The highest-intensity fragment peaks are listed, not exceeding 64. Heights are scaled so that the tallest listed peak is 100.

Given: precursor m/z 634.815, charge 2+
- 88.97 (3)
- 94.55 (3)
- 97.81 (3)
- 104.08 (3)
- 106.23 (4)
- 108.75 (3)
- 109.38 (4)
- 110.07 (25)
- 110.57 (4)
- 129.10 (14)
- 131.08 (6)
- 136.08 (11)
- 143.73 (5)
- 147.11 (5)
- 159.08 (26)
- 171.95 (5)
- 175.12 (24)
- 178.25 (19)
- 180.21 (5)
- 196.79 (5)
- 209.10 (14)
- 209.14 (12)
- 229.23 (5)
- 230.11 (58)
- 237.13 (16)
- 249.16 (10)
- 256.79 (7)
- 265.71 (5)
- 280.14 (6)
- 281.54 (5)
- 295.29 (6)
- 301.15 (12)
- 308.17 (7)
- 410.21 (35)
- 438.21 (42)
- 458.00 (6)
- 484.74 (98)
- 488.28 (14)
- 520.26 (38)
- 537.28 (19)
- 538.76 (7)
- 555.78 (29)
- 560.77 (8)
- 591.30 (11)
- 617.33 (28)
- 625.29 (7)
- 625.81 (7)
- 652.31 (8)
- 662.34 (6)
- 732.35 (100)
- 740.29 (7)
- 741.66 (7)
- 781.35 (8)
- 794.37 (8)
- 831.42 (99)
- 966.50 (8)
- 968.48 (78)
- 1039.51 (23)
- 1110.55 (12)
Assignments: {"imm. H": 110.07, "a2": 131.08, "b2": 159.08, "y1": 175.12, "int AH": 209.10, "int HV-CO": 209.14, "b3": 230.11, "int HV": 237.13, "int AAH": 280.14, "b4": 301.15, "int AHV": 308.17, "a5": 410.21, "b5": 438.21, "y8 2+": 484.74, "y4": 488.28, "y9 2+": 520.26, "b6": 537.28, "y10 2+": 555.78, "y11 2+": 591.30, "y5": 617.33, "precursor-H2O 2+": 625.81, "b7": 652.31, "y6": 732.35, "b8": 781.35, "y7": 831.42, "y8": 968.48, "y9": 1039.51, "y10": 1110.55}
Leading candidate: SAAAHVDEIAER [high, 99%]
Modifications: none; Chemical formula: C52H85N17O20; Cleavages seen: 9 of 11; Specificity: one end was not made by the enzyme; Order taken from the database: I9-E11

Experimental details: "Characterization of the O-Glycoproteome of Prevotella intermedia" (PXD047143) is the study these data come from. The biological source of the sample is Prevotella intermedia ATCC 25611 = DSM 20706. Experimental condition: strain: ATCC 25611. Protein digestion was performed with trypsin. Which instrument? Orbitrap Fusion Lumos.